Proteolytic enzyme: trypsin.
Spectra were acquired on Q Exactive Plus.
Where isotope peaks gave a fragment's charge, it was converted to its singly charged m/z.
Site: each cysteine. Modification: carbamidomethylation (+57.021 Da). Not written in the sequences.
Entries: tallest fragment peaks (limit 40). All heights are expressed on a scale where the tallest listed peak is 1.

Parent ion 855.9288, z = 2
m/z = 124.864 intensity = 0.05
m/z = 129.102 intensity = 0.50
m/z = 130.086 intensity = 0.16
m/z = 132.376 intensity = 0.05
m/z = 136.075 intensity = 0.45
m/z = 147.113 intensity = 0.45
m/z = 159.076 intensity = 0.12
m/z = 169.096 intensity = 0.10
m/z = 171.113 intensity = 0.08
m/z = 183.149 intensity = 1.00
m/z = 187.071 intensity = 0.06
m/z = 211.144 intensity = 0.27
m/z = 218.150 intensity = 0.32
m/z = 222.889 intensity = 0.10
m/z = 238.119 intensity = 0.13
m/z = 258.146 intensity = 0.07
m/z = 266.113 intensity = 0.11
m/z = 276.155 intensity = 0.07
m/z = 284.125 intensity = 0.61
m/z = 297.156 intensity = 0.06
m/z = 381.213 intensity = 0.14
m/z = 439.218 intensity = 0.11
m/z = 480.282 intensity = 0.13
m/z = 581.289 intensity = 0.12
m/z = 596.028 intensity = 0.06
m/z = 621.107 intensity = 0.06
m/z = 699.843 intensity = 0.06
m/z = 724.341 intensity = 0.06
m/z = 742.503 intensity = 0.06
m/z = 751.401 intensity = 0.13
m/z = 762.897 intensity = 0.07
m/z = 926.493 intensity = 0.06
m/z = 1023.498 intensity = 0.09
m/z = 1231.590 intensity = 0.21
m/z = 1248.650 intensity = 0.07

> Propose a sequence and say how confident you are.
ADLYGQHAIFDVYAK, 0.99

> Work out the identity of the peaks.
129.102 y1-H2O+, 130.086 y1-NH3+, 136.075 imm. Y, 147.113 y1+, 159.076 a2+, 187.071 b2+, 218.150 y2+, 381.213 y3+, 480.282 y4+, 762.897 y13++, 926.493 y8+, 1248.650 y11+